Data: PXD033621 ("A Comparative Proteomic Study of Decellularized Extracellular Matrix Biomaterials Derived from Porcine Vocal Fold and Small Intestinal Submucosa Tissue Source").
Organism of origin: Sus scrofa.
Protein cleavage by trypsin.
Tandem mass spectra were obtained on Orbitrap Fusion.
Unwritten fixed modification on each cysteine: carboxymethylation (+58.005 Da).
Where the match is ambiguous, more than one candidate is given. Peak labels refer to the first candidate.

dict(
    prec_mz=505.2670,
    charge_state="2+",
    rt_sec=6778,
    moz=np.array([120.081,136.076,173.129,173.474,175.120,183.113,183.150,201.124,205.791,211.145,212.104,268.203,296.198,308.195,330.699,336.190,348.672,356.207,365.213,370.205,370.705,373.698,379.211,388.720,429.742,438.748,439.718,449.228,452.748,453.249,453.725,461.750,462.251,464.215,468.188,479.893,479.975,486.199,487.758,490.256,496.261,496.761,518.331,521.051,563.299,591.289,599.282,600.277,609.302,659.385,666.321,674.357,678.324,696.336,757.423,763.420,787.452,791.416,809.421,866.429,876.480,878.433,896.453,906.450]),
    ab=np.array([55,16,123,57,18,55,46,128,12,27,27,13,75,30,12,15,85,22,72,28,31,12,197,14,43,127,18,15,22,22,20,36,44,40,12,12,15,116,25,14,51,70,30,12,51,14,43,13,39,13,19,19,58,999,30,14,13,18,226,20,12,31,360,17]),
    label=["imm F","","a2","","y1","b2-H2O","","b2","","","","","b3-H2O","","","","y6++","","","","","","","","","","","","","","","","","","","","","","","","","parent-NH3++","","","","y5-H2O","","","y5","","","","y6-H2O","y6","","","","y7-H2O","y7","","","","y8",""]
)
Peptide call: ISLSFSSP(ox)R
Probability correct: 70%